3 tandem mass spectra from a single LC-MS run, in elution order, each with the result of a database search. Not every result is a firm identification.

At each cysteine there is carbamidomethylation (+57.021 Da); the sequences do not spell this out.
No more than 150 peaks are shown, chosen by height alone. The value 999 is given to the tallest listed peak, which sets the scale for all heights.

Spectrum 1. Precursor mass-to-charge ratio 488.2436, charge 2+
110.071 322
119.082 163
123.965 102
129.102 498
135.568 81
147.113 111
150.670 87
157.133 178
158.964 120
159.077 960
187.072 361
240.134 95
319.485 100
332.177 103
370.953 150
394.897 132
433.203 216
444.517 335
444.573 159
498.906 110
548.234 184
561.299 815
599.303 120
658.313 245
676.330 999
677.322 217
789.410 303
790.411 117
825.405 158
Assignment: DALDEREK
Chance of being right: 0.85
Fragment ions:
y5 676.330
a2 159.077
y4 561.299
y1-H2O 129.102
b2 187.072
y6 789.410
y5-H2O 658.313
y6 isotope 790.411
y1 147.113

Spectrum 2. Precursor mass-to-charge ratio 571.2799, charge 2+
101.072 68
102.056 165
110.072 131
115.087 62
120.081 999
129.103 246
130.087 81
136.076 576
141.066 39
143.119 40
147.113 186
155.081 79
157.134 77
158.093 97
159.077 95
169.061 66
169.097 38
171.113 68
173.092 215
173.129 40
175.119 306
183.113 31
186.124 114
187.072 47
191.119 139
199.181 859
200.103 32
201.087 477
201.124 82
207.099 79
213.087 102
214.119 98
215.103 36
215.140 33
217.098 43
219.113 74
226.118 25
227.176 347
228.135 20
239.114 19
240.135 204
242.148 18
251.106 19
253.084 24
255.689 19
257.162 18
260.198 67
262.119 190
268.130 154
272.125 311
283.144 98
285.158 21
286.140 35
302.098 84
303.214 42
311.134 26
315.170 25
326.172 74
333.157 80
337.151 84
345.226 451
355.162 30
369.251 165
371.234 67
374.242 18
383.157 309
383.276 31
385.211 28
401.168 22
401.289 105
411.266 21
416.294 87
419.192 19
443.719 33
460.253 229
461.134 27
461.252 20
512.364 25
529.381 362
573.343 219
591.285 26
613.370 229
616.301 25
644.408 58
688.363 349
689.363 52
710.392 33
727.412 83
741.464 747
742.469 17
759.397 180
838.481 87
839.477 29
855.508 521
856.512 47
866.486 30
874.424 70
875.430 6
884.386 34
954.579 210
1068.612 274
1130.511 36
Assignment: unassigned

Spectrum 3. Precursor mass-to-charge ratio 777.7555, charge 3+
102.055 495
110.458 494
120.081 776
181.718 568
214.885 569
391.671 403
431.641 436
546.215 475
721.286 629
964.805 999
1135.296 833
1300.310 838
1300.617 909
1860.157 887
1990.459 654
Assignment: unassigned

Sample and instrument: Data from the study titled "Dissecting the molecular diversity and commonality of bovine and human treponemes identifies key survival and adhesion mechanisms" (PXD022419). Sample conditions: material: cell pellet. Protein digestion was performed with trypsin. The instrument used was Q Exactive.